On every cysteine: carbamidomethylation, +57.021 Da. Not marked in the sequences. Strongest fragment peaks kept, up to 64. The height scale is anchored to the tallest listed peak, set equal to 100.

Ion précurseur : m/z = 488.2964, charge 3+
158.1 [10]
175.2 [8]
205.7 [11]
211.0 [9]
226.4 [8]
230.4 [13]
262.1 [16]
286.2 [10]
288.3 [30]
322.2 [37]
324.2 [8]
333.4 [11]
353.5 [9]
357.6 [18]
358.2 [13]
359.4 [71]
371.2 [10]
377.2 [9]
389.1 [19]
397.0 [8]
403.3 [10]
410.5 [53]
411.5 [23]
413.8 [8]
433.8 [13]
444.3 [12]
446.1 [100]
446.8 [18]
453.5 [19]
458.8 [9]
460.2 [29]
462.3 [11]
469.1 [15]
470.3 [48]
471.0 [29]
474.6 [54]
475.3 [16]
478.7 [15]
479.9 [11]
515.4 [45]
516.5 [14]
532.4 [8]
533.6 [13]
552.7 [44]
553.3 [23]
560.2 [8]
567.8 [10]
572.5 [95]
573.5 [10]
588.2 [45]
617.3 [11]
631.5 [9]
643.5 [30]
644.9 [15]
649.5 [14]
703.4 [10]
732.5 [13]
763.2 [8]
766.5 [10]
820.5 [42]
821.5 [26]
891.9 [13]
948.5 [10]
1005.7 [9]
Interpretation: LPLPSGALAAGGVALR
Confidence: firm
Matched intensity: 39% | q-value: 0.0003 | From protein: Os01g0937100 protein (Os01g0937100, Q8S1V0) | Position in protein: 261-276 | Precursor neutral mass: 1461.867 Da | Order not shown by the fragments: L1-S5, G6-A9
Fragment annotation: y1 175.2, y2 288.3, y3 359.4, b10²⁺ 446.1, y11²⁺ 478.7, y5 515.4, y5 13C 516.5, b13²⁺ 552.7, y6 572.5, y6 13C 573.5, b14²⁺ 588.2, y7 643.5, b15²⁺ 644.9, b12 1005.7

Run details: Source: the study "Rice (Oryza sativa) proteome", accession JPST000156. The sample originates from Oryza sativa. Tryptic digests of cultured rice cell proteins, optionally fractionated by SCX or IEF; nanoLC-MS/MS on an LTQ Orbitrap hybrid ion trap-orbitrap. The sample: material: undifferentiated cultured cells; extract: tryptic digest. Proteins were cut into peptides with trypsin. Instrument for these spectra: LTQ Orbitrap. Fragments were measured at unit resolution, so match them within 0.5 m/z.